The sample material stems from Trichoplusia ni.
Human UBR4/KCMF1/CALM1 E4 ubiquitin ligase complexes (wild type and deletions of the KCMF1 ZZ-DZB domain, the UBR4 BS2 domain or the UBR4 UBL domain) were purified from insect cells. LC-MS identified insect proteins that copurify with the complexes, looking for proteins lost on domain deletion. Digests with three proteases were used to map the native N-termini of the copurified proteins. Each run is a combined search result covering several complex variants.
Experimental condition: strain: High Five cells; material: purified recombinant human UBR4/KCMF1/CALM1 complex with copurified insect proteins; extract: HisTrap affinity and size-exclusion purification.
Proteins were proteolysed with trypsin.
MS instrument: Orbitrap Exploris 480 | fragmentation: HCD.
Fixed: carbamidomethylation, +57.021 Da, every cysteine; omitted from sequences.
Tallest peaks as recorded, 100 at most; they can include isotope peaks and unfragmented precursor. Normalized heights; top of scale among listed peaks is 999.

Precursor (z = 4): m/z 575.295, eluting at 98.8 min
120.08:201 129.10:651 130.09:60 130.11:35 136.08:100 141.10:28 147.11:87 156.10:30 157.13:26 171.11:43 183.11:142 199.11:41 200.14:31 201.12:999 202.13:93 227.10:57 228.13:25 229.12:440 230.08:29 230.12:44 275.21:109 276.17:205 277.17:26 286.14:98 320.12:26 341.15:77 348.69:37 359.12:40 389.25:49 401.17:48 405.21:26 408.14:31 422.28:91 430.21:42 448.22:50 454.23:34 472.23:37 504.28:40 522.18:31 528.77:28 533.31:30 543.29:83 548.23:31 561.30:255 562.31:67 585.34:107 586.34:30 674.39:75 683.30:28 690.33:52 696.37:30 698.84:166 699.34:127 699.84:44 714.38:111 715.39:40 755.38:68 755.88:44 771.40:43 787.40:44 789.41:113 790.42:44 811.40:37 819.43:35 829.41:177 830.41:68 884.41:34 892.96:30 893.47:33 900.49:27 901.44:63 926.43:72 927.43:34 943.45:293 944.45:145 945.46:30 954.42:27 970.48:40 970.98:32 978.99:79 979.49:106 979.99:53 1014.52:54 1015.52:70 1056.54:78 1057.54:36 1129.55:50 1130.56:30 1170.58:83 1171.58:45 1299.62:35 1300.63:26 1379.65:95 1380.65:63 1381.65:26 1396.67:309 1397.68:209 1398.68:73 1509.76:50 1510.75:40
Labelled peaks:
y1 147.11
y2 275.21
y3 422.28
y4 585.34
y5 714.38
y6 829.41
y7 943.45
y7²⁺ 472.23
y8 1056.54
y8²⁺ 528.77
y9 1170.58
y10 1299.62
y11 1396.67
y11²⁺ 698.84
y12 1509.76
y12²⁺ 755.38
y13²⁺ 819.43
y14²⁺ 892.96
y16²⁺ 978.99
b2 229.12
b7 789.41
y1-H2O 129.10
y1-NH3 130.09
y5-H2O 696.37
y5-H2O²⁺ 348.69
y6-H2O 811.40
y7-NH3 926.43
y11-NH3 1379.65
y11-NH3²⁺ 690.33
y16-NH3²⁺ 970.48
b7-H2O 771.40
a2 201.12
internal LG 171.11
internal PE-CO 199.11
internal NL-CO 200.14
internal PE 227.10
internal NL 228.13
internal ND 230.08
internal FK 276.17
internal DLG 286.14
internal GDF 320.12
internal PEN 341.15
internal NDE 359.12
internal FKL 389.25
internal DLGD 401.17
internal DEY 408.14
internal GDFK 448.22
internal LPEN 454.23
internal DFKL 504.28
internal NDEY 522.18
internal PENLND 683.30
imm. F 120.08
imm. Y 136.08
y1-H2O iso1 130.11
a2 iso1 202.13
b2 iso1 230.12
internal FK iso1 277.17
y4 iso1 586.34
y11²⁺ iso1 699.34
y11²⁺ iso2 699.84
y5 iso1 715.39
y12²⁺ iso1 755.88
b7 iso1 790.42
y6 iso1 830.41
y14²⁺ iso1 893.47
y7-NH3 iso1 927.43
y7 iso1 944.45
y7 iso2 945.46
y16-NH3²⁺ iso1 970.98
y16²⁺ iso1 979.49
y16²⁺ iso2 979.99
y8 iso1 1057.54
y9 iso1 1171.58
y10 iso1 1300.63
y11-NH3 iso1 1380.65
y11-NH3 iso2 1381.65
y11 iso1 1397.68
y11 iso2 1398.68
y12 iso1 1510.75
Sequence: IDLGDFKLPENLNDEYFKK [high, 99%]
Chemical formula: C106H160N24O33; Calculated mass: 2297.1580 Da; Intensity explained: 86%; Bonds covered: 16 of 18; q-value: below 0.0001; Source protein: Large ribosomal subunit protein eL6 (LOC113503104, A0A7E5WJ27); Position in protein: 178-196; Species: Trichoplusia ni; Order not fixed by the main ion series: I1-D2, G4-D5